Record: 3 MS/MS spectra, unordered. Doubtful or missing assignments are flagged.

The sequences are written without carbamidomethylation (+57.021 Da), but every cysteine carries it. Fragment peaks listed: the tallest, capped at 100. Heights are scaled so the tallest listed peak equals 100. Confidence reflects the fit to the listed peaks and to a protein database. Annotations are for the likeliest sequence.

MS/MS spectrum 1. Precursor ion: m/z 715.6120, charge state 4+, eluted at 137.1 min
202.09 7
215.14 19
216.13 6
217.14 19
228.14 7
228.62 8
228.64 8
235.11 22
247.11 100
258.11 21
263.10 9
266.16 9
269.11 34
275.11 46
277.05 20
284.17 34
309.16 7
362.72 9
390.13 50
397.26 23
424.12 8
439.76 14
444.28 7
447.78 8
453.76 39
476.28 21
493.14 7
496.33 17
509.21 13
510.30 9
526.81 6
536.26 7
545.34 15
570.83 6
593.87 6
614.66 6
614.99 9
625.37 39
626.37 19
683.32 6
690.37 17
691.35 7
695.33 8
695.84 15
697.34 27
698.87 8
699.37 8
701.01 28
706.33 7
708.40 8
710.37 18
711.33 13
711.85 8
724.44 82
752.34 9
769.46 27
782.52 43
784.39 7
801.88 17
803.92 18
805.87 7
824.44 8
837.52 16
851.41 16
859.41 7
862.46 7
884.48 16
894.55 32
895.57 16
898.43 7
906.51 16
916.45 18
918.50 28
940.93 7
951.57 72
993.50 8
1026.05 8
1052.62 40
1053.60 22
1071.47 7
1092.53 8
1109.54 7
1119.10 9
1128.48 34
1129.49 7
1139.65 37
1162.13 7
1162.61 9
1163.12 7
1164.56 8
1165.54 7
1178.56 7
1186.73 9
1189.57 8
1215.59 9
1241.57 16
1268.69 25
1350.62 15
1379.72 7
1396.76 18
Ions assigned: -
Peptide candidates: no reliable match

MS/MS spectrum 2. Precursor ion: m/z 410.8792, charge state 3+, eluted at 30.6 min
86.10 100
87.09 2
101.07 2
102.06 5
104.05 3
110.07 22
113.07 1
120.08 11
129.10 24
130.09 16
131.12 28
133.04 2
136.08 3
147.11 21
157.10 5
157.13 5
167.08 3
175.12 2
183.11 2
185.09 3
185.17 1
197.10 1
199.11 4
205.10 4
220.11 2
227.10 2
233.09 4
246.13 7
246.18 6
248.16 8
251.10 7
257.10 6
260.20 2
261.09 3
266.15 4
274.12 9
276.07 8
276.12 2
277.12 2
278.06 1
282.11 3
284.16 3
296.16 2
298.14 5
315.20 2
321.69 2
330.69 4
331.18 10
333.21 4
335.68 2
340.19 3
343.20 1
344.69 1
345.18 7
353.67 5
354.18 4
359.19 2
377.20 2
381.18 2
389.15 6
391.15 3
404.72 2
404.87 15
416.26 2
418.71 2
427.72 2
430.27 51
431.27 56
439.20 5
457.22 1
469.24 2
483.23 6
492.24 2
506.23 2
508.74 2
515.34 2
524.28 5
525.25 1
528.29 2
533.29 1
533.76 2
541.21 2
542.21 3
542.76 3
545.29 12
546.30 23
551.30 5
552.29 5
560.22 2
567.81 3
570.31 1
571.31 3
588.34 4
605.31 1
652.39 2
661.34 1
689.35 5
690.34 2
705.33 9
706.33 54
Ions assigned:
m/z 86.10: imm(L/I)
m/z 102.06: a1
m/z 110.07: imm(H)
m/z 120.08: imm(F)
m/z 129.10: y1-H2O
m/z 130.09: y1-NH3
m/z 147.11: y1
m/z 220.11: b4-H2O^2
m/z 248.16: y2
m/z 345.18: b6-H2O^2
m/z 354.18: b6^2
m/z 359.19: y3-H2O
m/z 377.20: y3
m/z 404.87: precursor-H2O^3
m/z 418.71: b7-H2O^2
m/z 427.72: b7^2
m/z 439.20: b4-H2O
m/z 457.22: b4
m/z 483.23: b8-H2O^2
m/z 492.24: b8^2
m/z 533.76: b9-H2O^2
m/z 542.76: b9^2
m/z 551.30: y9^2
m/z 552.29: b5-H2O
m/z 661.34: y5
m/z 689.35: b6-H2O
m/z 690.34: b6-NH3
Peptide candidates:
1. EGNRIHFQ(+0.98)TK, 99%

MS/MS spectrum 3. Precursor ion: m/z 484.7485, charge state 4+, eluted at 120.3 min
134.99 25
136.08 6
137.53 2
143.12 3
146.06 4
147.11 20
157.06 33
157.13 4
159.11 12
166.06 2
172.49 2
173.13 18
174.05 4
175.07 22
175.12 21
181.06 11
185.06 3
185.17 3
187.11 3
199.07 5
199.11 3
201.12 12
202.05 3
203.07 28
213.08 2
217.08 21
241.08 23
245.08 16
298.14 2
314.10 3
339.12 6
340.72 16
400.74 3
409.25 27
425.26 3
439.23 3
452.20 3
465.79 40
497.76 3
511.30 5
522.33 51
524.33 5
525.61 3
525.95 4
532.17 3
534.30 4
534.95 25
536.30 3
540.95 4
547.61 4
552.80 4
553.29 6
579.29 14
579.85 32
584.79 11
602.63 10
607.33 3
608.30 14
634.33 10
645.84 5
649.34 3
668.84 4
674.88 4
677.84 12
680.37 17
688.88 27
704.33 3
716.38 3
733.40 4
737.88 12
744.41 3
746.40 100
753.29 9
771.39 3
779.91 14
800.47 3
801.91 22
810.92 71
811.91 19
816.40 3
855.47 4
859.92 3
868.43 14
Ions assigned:
m/z 173.13: a2
m/z 175.07: int(SD-CO)
m/z 175.12: y1
m/z 185.06: int(SD-H2O)
m/z 201.12: b2
m/z 203.07: int(SD)
m/z 217.08: int(DE-CO)
m/z 245.08: int(DE)
m/z 298.14: b3-H2O
m/z 340.72: y5^2
m/z 400.74: y6-NH3^2
m/z 409.25: y6^2
m/z 425.26: y3
m/z 465.79: y7^2
m/z 522.33: y8^2
m/z 524.33: y4
m/z 540.95: y12^3
m/z 579.29: y13^3
m/z 579.85: y9^2
m/z 608.30: y14^3
m/z 680.37: y10-NH3^2
m/z 688.88: y10^2
m/z 737.88: y11-NH3^2
m/z 746.40: y11^2
m/z 800.47: y6-NH3
m/z 801.91: y12-H2O^2
m/z 810.92: y12^2
m/z 859.92: y13-NH3^2
m/z 868.43: y13^2
Peptide candidates:
1. ISDEDW(+31.99)DIIHRVHLR, 90%

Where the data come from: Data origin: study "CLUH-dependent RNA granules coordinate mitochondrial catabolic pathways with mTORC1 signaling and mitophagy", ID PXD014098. Species: Mus musculus. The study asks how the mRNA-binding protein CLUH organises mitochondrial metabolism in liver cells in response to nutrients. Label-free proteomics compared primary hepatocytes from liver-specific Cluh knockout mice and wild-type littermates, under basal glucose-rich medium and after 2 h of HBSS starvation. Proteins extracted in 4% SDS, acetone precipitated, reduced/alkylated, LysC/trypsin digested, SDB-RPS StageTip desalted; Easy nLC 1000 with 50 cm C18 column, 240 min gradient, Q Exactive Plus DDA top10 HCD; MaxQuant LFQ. Recorded for this sample: material: primary hepatocytes; genotype: liver-specific Cluh knockout. Protein cleavage by trypsin. Frag. method: HCD.